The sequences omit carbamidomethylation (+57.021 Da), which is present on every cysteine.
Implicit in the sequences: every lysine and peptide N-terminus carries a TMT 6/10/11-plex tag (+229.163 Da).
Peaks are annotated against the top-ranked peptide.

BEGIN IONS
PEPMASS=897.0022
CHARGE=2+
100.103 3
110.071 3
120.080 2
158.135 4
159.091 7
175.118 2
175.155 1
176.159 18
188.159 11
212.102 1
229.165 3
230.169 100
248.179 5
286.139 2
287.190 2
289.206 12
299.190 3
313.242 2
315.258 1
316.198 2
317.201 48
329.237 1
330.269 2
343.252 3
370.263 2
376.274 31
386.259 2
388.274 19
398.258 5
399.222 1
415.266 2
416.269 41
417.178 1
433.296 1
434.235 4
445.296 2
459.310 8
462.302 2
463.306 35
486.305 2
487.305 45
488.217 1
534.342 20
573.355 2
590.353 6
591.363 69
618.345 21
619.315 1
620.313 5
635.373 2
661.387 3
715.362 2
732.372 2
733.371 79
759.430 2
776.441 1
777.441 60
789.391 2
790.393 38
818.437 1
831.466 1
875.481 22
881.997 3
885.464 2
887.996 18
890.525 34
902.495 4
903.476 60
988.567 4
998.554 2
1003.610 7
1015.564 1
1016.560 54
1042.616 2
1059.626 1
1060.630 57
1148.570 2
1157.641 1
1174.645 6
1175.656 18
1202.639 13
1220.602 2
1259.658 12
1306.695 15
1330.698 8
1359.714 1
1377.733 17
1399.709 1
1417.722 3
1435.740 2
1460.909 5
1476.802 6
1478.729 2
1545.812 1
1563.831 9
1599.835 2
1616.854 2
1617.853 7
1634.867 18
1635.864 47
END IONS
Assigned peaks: 159.091 = immonium W, 230.169 = cleaved tag, 286.139 = int. DGL, 289.206 = a1, 317.201 = b1, 376.274 = y1, 388.274 = a2, 398.258 = b2-H2O, 399.222 = int. DGLL, 416.269 = b2, 417.178 = int. VAMD, 445.296 = y2-H2O, 459.310 = a3, 463.306 = y2, 487.305 = b3, 534.342 = y3, 573.355 = y4-H2O, 590.353 = a4, 591.363 = y4, 618.345 = b4, 715.362 = b5-H2O, 733.371 = b5, 759.430 = y5-H2O, 777.441 = y5, 790.393 = b6, 875.481 = a7, 885.464 = b7-H2O, 887.996 = prec-H2O++, 890.525 = y6, 903.476 = b7, 988.567 = a8, 998.554 = b8-H2O, 1003.610 = y7, 1016.560 = b8, 1042.616 = y8-H2O, 1060.630 = y8, 1157.641 = y9-H2O, 1174.645 = a9, 1175.656 = y9, 1202.639 = b9, 1259.658 = b10, 1306.695 = y10, 1330.698 = b11, 1359.714 = y11-H2O, 1377.733 = y11, 1399.709 = b12-H2O, 1417.722 = b12, 1476.802 = y12
Candidate: SVAMDGLLWGASK, 0.99
PTMs: only the fixed ones | Molecular formula: C75[13C]8H135N17[15N]2O22S | Calculated monoisotopic mass: 1791.9959 Da | Share of listed intensity explained: 83% | Bonds covered: 12 of 12 | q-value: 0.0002 | Protein's organism: Nematostella vectensis | Observed mass: 1791.990 Da

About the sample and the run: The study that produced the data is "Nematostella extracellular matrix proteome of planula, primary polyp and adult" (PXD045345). Source organism: Nematostella vectensis. Conditions of this sample: material: decellularized mesoglea (extracellular matrix). The proteins underwent trypsin digestion. Data acquired on Q Exactive.